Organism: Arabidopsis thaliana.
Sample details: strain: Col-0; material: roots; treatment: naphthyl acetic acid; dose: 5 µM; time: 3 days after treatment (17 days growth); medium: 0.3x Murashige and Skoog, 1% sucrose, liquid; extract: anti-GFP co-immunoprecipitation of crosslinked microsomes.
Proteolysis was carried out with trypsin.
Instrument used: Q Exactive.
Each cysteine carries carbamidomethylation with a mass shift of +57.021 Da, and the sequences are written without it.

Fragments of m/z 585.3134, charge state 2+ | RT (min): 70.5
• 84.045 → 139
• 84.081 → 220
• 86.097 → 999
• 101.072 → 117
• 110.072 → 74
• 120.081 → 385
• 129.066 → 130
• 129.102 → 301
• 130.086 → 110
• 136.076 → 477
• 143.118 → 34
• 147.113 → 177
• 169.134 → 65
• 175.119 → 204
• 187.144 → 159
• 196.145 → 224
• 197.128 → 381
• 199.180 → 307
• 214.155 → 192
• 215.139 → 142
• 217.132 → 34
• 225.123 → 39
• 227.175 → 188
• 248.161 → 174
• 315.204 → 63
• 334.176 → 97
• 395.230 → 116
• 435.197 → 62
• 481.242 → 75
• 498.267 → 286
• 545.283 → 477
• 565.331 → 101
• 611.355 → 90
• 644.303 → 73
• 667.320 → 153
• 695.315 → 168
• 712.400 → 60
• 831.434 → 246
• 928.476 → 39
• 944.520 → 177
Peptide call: QIDTFGLFTK [0.99]
PTMs: none; Precursor mass error: -0.5 ppm; Intensity explained: 43%; Stretches of unproven order: Q1-I2, D3-T4, G6-L7
Fragment assignments: 84.045: Imm-Q-NH3, 84.081: Imm-K-NH3, 86.097: Imm-L/I, 101.072: a1, 120.081: Imm-F, 129.102: y1-H2O, 130.086: y1-NH3, 147.113: y1, 214.155: a2, 225.123: b2-NH3, 248.161: y2, 395.230: y3, 565.331: y5, 644.303: b6-H2O, 712.400: y6, 928.476: y8
Further peaks fit a co-eluting peptide: LLLGYLPPER, 2+, precursor 585.85. Ions: 175.119: y1, 227.175: b2, 498.267: y4, 611.355: y5, 831.434: y7, 944.520: y8